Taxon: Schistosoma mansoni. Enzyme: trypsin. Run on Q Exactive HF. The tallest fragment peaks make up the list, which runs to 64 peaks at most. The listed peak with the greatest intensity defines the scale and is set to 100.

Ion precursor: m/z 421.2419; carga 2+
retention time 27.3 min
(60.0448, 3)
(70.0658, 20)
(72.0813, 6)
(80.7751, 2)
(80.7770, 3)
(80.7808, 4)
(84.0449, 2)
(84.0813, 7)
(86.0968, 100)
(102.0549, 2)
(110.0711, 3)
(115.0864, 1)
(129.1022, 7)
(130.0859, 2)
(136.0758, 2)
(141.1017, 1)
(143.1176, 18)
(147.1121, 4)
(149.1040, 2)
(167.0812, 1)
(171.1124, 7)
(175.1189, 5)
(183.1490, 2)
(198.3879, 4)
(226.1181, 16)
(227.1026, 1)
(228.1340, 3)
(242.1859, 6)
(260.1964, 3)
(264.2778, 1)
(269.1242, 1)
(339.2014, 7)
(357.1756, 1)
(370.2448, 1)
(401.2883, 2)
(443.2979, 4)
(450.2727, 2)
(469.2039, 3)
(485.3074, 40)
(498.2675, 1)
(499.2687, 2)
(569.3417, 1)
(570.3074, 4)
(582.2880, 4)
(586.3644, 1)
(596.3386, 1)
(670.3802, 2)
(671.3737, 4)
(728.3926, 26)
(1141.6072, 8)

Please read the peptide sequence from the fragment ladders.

The neutral mass is 840.469 Da for the 2+ precursor at m/z 421.2419.

y ladder, starting at 19.018 for water plus a proton, read from the C-terminus:
y1 147.1121: +128.0943 = K
y2 260.1964: +113.0843 = L/I
y4 485.3074: +225.1110 = a gap that could be P + Q
y? 671.3737: +186.0663 = a gap that could be W, or A + D, or E + G
y? 728.3926: +57.0189 = G
Difference between MH+ and the last y ion: 113.08 = L/I

From a start of one proton (1.007), the b ions read from the N-terminal end:
b2 171.1124: +170.1051 = a gap that could be A + V, or G + L/I
b3 228.1340: +57.0216 = G
b4 357.1756: +129.0416 = E
b6 582.2880: +225.1124 = a gap that could be P + Q
Between the last b ion and the whole peptide (MH+ - H2O): 241.18 = a gap that could be K + L/I

Together the steps give LGGE[gap 225.1124]LK, with each open stretch written as its mass. L stands for leucine or isoleucine, which have the same mass.

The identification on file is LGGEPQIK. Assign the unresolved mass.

225.1124 Da is PQ, whose residues add up to 225.111.
Peptide mass: 840.471 Da (calculated).

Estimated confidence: confident, 99%
Peak identities: 86.10 imm. L/I, 485.31 y(4), 728.39 y(7), 70.07 imm. P, 143.12 a(2), 226.12 internal PQ, 339.20 internal PQI, 129.10 y(1)-H2O, 84.08 imm. K-NH3, 171.11 b(2), 242.19 y(2)-H2O, 671.37 y(6), 582.29 b(6), 147.11 y(1), 260.20 y(2), 228.13 b(3), 102.05 imm. E, 84.04 imm. E-H2O, 130.09 y(1)-NH3, 370.24 y(3)-H2O, 596.34 y(5)-H2O, 227.10 internal EP, 357.18 b(4)